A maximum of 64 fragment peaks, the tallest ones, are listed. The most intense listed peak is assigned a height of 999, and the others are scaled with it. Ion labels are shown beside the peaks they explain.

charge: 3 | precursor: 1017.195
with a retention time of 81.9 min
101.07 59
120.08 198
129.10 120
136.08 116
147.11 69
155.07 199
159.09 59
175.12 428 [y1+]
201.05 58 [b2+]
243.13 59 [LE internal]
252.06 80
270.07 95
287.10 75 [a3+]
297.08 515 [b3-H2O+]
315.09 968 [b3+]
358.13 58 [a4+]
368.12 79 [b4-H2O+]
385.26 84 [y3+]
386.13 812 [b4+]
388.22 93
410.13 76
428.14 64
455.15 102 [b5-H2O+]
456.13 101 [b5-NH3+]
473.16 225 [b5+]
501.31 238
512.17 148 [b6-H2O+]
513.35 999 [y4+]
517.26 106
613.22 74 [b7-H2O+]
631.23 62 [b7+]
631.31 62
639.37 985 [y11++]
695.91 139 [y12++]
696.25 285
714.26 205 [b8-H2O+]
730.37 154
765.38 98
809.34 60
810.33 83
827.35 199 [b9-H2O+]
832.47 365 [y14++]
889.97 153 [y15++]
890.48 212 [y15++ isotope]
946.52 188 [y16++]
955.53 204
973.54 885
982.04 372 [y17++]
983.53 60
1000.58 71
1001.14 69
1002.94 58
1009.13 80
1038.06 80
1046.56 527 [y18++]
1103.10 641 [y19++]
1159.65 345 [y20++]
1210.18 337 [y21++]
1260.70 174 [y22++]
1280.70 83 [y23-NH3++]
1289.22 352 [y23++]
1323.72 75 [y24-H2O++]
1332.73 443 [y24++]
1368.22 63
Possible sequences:
1. [Formyl]-DGNASGTTLLEALDC[Carbamidomethyl]ILPPTRPTDKPLR [very likely, 90%]
Mods: formylation on the N-terminus and carbamidomethylation on C15; Molecular formula: C130H217N37O45S; Matched intensity: 73%; Bonds covered: 18 of 27; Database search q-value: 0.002; Order not shown by the fragments: D1-G2, C15-I16, P18-D24, P26-L27

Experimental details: The sample was taken from Homo sapiens. FLAG-S tandem affinity purification (anti-FLAG gel, 3xFLAG elution, S-protein agarose), on-bead reduction, alkylation, trypsin digestion, C18 desalting; EASY-nLC 1200 with Orbitrap mass spectrometer, MaxQuant search against human UniProt. Sample conditions: material: cells; treatment: bait: FLAG-S-USP46; extract: tandem affinity purification (anti-FLAG then S-protein). Proteolysis: trypsin. The spectra come from Q Exactive, and fragmentation was by HCD.